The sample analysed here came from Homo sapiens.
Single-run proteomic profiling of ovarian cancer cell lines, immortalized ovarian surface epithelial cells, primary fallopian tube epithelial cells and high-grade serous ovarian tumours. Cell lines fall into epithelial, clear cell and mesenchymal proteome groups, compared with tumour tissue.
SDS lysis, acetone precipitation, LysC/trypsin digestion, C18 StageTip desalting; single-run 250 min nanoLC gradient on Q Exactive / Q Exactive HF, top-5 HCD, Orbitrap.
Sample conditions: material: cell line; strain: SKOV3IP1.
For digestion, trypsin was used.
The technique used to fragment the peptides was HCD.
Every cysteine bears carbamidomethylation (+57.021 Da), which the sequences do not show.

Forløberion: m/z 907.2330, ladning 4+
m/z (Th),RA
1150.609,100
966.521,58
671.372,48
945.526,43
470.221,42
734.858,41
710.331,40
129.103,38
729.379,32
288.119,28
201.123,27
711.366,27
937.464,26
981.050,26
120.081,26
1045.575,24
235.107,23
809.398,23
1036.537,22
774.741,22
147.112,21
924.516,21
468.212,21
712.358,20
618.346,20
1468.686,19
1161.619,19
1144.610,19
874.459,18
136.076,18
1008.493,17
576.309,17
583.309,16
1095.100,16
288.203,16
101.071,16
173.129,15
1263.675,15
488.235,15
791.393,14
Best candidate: ATDLSIQPPSADLEVQAGQVDVKLPEGPVPEGAGLK (strong, 90%)
Mods: none
Monoisotopic mass: 3624.8887 Da
Share of listed intensity explained: 63%
Backbone bonds with an ion: 10 of 35
From protein: Protein AHNAK2 (AHNAK2, Q8IVF2)
Position in protein: 2528-2563
Protein's organism: Homo sapiens
Neutral mass: 3624.903 Da
Order not shown by the fragments: A1-D3, L4-S5, I6-Q7, P8-Q16, G18-K23, P25-E26, G27-V29, P30-L35
Marked peaks:
immonium Q: 101.071
y1-H2O: 129.103
y1: 147.112
internal LS-CO: 173.129
internal LS: 201.123
b3: 288.119
internal PPSAD: 468.212
b5-H2O: 470.221
b5: 488.235
b6-H2O: 583.309
y7: 671.372
b7-H2O: 711.366
b7-NH3: 712.358
b7: 729.379
b8-NH3: 809.398
y10: 924.516
y19^2: 945.526
y29^3: 966.521
y20^2: 981.050
y11-NH3: 1036.537
y12: 1150.609
y13: 1263.675